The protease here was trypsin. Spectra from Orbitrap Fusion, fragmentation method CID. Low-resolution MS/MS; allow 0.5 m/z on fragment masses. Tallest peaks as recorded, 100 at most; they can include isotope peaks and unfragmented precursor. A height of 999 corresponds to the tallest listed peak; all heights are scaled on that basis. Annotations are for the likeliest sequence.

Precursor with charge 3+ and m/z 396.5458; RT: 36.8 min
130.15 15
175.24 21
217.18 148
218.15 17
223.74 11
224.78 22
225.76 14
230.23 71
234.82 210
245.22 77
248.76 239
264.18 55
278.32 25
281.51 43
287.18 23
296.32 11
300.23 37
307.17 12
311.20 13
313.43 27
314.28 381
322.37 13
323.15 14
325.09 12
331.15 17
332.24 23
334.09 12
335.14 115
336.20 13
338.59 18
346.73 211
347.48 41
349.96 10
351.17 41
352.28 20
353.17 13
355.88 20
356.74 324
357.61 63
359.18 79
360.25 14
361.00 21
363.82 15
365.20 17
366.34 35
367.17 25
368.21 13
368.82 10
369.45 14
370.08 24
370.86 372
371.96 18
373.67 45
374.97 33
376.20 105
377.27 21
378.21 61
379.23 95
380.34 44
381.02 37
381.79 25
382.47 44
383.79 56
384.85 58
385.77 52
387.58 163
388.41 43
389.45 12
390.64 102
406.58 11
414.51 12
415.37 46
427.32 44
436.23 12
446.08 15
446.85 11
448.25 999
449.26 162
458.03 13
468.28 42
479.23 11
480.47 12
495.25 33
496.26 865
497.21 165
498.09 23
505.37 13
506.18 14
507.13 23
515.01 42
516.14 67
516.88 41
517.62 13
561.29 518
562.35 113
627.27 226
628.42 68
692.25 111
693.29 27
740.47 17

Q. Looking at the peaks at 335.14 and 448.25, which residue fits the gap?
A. The observed gap, 113.11, agrees with the residue mass of leucine or isoleucine (L/I), 113.08.

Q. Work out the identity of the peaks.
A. 248.76 (b2^2); 314.28 (b3^2); 335.14 (y2); 346.73 (y5^2); 359.18 (b1); 360.25 (b1 isotope); 370.86 (b4^2); 390.64 (p-H2O^3); 427.32 (b5^2); 448.25 (y3); 449.26 (y3 isotope); 468.28 (a2); 496.26 (b2); 497.21 (b2 isotope); 561.29 (y4); 562.35 (y4 isotope); 627.27 (b3); 628.42 (b3 isotope); 692.25 (y5); 693.29 (y5 isotope)

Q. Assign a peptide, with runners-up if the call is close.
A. [TMT6plex]-EHMILC[Carbamidomethyl]R, confident, 99%

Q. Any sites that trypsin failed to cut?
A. The peptide contains none.